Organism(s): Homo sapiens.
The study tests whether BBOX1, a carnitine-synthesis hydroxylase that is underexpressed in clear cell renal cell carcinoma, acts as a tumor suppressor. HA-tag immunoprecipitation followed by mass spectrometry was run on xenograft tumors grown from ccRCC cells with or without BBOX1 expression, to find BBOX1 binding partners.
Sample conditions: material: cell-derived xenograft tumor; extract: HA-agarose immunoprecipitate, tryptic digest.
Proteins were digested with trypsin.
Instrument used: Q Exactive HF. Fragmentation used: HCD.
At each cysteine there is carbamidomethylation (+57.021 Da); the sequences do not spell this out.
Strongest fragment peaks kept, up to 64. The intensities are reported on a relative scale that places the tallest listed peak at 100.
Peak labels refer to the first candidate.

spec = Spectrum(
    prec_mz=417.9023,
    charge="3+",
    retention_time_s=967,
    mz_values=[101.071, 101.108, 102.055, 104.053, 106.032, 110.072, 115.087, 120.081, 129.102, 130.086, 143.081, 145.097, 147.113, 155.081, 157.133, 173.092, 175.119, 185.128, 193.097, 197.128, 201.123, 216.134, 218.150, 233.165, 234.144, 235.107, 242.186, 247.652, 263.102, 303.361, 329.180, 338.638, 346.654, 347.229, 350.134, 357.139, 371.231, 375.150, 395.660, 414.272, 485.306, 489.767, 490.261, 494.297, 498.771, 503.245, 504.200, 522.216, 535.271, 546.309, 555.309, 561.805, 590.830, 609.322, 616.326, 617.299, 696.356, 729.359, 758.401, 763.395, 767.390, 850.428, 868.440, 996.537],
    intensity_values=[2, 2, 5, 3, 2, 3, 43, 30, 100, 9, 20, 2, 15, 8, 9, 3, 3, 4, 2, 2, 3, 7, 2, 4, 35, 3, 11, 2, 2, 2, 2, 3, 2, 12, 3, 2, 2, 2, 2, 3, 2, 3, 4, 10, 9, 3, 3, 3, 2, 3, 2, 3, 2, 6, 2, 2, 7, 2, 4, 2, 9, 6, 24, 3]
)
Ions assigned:
m/z 147.113: y1 +K
m/z 234.144: y2 +S
m/z 347.229: y3 +I
m/z 494.297: y4 +F
m/z 247.652: y4^2+
m/z 609.322: y5 +D
m/z 696.356: y6 +S
m/z 767.390: y7 +A
m/z 868.440: y8 +T
m/z 996.537: y9 +K
m/z 498.771: y9^2+
m/z 555.309: y10^2+ +L
m/z 590.830: y11^2+ +A
m/z 143.081: b2 +AA
m/z 485.306: b5 +LKT
m/z 758.401: b8 +ASD
m/z 129.102: y1-H2O
m/z 130.086: y1-NH3
m/z 216.134: y2-H2O
m/z 850.428: y8-H2O
m/z 489.767: y9-H2O^2+
m/z 490.261: y9-NH3^2+
m/z 546.309: y10-H2O^2+
m/z 115.087: a2
m/z 145.097: TA-CO internal
m/z 155.081: TA-H2O internal
m/z 157.133: AL-CO internal
m/z 173.092: TA internal
m/z 185.128: AL internal
m/z 201.123: IS internal
m/z 235.107: DF-CO internal
m/z 242.186: LK internal
m/z 263.102: DF internal
m/z 350.134: SDF internal
m/z 375.150: TASD internal
m/z 414.272: ALKT internal
m/z 101.108: imm K
m/z 120.081: imm F
Proposed peptide: AALKTASDFISK
Posterior probability: 99%
Formula: C56H94N14O18
Mass error: -1.6 ppm
Bond coverage: 11 of 11
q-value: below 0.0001
Species: Bos taurus
Neutral mass: 1250.685 Da